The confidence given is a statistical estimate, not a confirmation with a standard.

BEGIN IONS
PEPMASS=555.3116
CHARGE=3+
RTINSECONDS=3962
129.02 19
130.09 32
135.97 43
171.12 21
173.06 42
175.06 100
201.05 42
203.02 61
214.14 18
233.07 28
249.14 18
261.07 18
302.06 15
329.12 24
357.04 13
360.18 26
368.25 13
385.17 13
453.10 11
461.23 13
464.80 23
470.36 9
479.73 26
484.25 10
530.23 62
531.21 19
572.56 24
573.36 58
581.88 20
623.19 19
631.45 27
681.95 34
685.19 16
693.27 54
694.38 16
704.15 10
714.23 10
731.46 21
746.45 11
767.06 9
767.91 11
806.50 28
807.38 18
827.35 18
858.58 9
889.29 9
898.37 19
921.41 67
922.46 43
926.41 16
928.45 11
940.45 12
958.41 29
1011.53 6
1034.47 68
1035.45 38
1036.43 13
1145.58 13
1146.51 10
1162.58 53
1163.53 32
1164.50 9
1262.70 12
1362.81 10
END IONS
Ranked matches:
  MAVTVQLDLYGIGKR (confidence 99%)
PTMs: none
Calculated monoisotopic mass: 1662.9127 Da
Mass error: +0.2 ppm
Share of listed intensity explained: 58%
Backbone bonds with an ion: 12 of 14
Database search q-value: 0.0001
Taxon: Xenopus laevis
Precursor neutral mass: 1662.913 Da
Stretches of unproven order: G11-I12, G13-K14
Marked peaks:
175.06  y1
360.18  y3
530.23  y5
693.27  y6
806.50  y7
921.41  y8
461.23  y8^2
1034.47  y9
1162.58  y10
581.88  y10^2
631.45  y11^2
1362.81  y12
681.95  y12^2
731.46  y13^2
767.06  y14^2
203.02  b2
302.06  b3
1145.58  y10-17
385.17  b4-18
484.25  b5-18
135.97  imm Y
531.21  y5 isotope
694.38  y6 isotope
807.38  y7 isotope
922.46  y8 isotope
1035.45  y9 isotope
1146.51  y10-17 isotope
1163.53  y10 isotope

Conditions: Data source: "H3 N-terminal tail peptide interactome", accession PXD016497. Species of origin: Xenopus laevis. Conditions of this sample: material: egg extract; extract: biotinylated H3.3 N-terminal tail peptide pull-down, streptavidin beads. The digest was prepared with trypsin. MS/MS on Orbitrap Fusion, fragmentation by HCD. MS2 resolution: low (0.5 m/z tolerance).